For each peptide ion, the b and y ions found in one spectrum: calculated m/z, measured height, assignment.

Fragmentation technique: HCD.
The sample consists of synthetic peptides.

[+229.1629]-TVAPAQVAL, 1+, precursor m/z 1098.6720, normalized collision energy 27
331.218	9	b_1
430.286	32	b_2
501.323	100	b_3
598.356	27	y_6
669.393	27	y_7
768.461	2	y_8
797.472	41	b_6
896.540	52	b_7
967.577	29	b_8

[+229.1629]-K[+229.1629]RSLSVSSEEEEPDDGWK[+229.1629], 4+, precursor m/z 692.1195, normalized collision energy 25
281.681	2	y_2^2
310.192	1	y_3^2
367.705	1	y_4^2
376.276	39	y_1
473.745	72	y_6^2
478.289	2	b_9^3
521.303	8	b_10^3
538.267	2	y_7^2
562.355	12	y_2
564.317	23	b_11^3
607.332	41	b_12^3
608.893	2	b_7^2
619.377	16	y_3
639.682	2	b_13^3
678.025	13	b_14^3
716.367	10	b_15^3
734.403	9	y_4
735.374	10	b_16^3
781.451	16	b_10^2
797.401	2	b_17^3
845.972	28	b_11^2
849.430	9	y_5
910.494	100	b_12^2
946.483	24	y_6
959.020	3	b_13^2
1016.534	5	b_14^2
1074.047	3	b_15^2
1075.526	2	y_7
1102.558	11	b_16^2

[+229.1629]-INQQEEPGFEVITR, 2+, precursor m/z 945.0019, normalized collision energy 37
175.119	41	y_1
276.167	13	y_2
343.254	46	b_1
389.251	11	y_3
457.297	35	b_2
488.319	35	y_4
585.356	26	b_3
617.362	6	y_5
713.414	26	b_4
764.430	4	y_6
821.452	6	y_7
842.457	38	b_5
918.504	100	y_8
971.500	69	b_6
1047.547	20	y_9
1068.552	1	b_7
1125.574	10	b_8
1176.589	14	y_10
1272.642	6	b_9
1304.648	10	y_11
1401.685	12	b_10
1432.707	7	y_12
1500.753	4	b_11
1546.750	23	y_13

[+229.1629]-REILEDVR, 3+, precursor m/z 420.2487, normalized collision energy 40
175.119	42	y_1
193.639	13	b_1^2
258.161	21	b_2^2
274.187	100	y_2
314.703	7	b_3^2
371.245	7	b_4^2
386.271	2	b_1
389.214	5	y_3
435.766	12	b_5^2
493.279	22	b_6^2
515.314	3	b_2
518.257	6	y_4
628.398	2	b_3
631.341	5	y_5
741.482	1	b_4
744.425	2	y_6
870.525	1	b_5
873.468	1	y_7

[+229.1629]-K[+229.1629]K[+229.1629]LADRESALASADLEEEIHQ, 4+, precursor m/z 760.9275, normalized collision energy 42
147.076	17	y_1
284.135	39	y_2
294.218	2	b_1^2
397.219	4	y_3
415.283	2	b_5^3
539.341	2	b_8^3
563.021	3	b_9^3
587.428	5	b_1
600.715	6	b_10^3
622.421	13	b_5^2
624.394	7	b_11^3
653.405	12	b_12^3
655.305	2	y_5
677.084	4	b_13^3
700.471	4	b_6^2
715.426	100	b_14^3
753.121	11	b_15^3
796.135	12	b_16^3
808.509	3	b_8^2
839.149	5	b_17^3
844.027	5	b_9^2
900.569	5	b_10^2
936.088	5	b_11^2
979.604	5	b_12^2
1015.122	3	b_13^2
1072.636	35	b_14^2
1129.178	2	b_15^2
1193.699	3	b_16^2
1243.834	2	b_5
1258.220	2	b_17^2

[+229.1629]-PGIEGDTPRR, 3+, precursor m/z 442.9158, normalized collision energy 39
175.119	58	y_1
214.640	16	y_3^2
265.164	100	y_4^2
322.677	3	y_5^2
331.220	1	y_2
351.188	24	y_6^2
384.244	61	b_2
415.709	3	y_7^2
472.251	2	y_8^2
497.328	48	b_3
500.762	3	y_9^2
529.320	14	y_4
576.814	12	b_9^2
626.371	17	b_4
683.393	9	b_5
701.369	5	y_6
798.419	46	b_6
830.411	4	y_7
899.467	2	b_7
1000.517	3	y_9

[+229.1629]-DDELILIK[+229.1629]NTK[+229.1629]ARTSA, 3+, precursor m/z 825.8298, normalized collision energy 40
345.197	55	b_1
434.236	11	y_4
460.224	98	b_2
505.273	16	y_5
589.267	83	b_3
699.934	8	b_8^2
702.351	100	b_4
717.943	12	y_9^2
756.956	5	b_9^2
774.485	16	y_10^2
815.435	71	b_5
831.027	20	y_11^2
862.531	12	y_6
887.569	10	y_12^2
928.519	53	b_6
944.111	16	y_13^2
963.578	6	y_7
1008.633	28	y_14^2
1041.603	15	b_7
1066.146	12	y_15^2
1077.621	23	y_8
1434.879	16	y_9
1547.963	8	y_10

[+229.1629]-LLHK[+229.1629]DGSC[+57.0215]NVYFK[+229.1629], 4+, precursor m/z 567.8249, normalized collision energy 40
262.176	1	y_2^2
297.202	9	b_3^2
317.557	5	b_4^3
343.254	21	b_1
355.899	19	b_5^3
374.906	23	b_6^3
376.276	77	y_1
403.917	19	b_7^3
450.263	5	y_5^2
456.338	30	b_2
457.260	7	b_8^3
475.831	17	b_4^2
495.275	20	b_9^3
523.344	100	y_2
528.297	4	b_10^3
533.345	35	b_5^2
561.855	12	b_6^2
593.397	6	b_3
605.371	20	b_7^2
685.387	13	b_8^2
686.407	72	y_3
742.408	58	b_9^2
785.476	4	y_4
791.942	3	b_10^2
899.519	1	y_5

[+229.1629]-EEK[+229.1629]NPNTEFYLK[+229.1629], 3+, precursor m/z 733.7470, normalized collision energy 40
359.213	31	b_1
376.276	100	y_1
423.260	18	b_3^2
480.282	70	b_4^2
488.255	30	b_2
489.360	67	y_2
528.808	15	b_5^2
585.830	58	b_6^2
636.353	24	b_7^2
652.423	58	y_3
677.864	4	y_9^2
700.875	68	b_8^2
774.409	35	b_9^2
799.492	50	y_4
845.513	12	b_3
855.941	10	b_10^2
912.483	5	b_11^2
921.014	4	y_11^2
928.534	21	y_5
959.556	33	b_4
1029.582	17	y_6
1056.609	2	b_5
1143.625	8	y_7
1170.652	6	b_6
1240.677	28	y_8
1271.700	2	b_7
1354.720	5	y_9
1400.742	6	b_8
1547.811	2	b_9

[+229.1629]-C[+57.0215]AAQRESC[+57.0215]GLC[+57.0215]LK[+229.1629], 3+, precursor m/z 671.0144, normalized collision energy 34
325.199	12	y_3^2
376.276	100	y_1
390.201	39	b_1
408.721	21	b_5^2
461.238	36	b_2
473.242	9	b_6^2
489.360	61	y_2
532.275	42	b_3
625.284	15	b_9^2
649.390	100	y_3
660.334	24	b_4
676.355	9	y_9^2
681.826	15	b_10^2
761.842	27	b_11^2
762.474	12	y_4
775.903	15	y_11^2
811.421	24	y_12^2
1066.559	15	y_7
1195.601	9	y_8

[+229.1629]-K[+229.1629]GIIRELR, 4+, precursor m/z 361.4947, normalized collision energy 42
175.119	100	y_1
288.203	61	y_2
294.218	27	b_1^2
322.728	37	b_2^2
342.911	4	b_5^3
379.270	21	b_3^2
385.925	3	b_6^3
417.246	18	y_3
428.772	7	y_7^2
435.812	4	b_4^2

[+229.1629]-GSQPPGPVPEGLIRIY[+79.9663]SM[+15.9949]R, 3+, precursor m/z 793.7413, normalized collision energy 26
175.119	19	y_1
461.204	7	y_6^2
502.282	100	b_3
517.746	7	y_7^2
599.335	13	b_4
602.799	54	y_9^2
715.847	63	y_11^2
753.409	29	b_6
807.962	11	b_14^2
890.944	11	y_15^2
939.471	50	y_16^2
949.530	38	b_8
1047.016	8	y_18^2
1175.626	15	b_10

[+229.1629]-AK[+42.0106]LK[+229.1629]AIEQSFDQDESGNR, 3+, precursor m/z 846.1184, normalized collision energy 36
175.119	42	y_1
301.207	35	b_1
433.215	52	y_4
471.331	90	b_4^2
506.850	88	b_5^2
562.258	93	y_5
563.392	74	b_6^2
584.397	24	b_3
627.913	69	b_7^2
691.942	49	b_8^2
735.458	34	b_9^2
805.344	100	y_7
808.992	17	b_10^2
866.506	79	b_11^2
920.370	22	y_8
930.535	9	b_12^2
941.655	13	b_4
976.979	14	y_15^2
988.049	36	b_13^2
1033.521	12	y_16^2
1052.570	8	b_14^2
1067.439	14	y_9
1181.618	21	b_17^2
1254.819	8	b_7
1282.529	8	y_11
1411.572	12	y_12
1595.693	12	y_14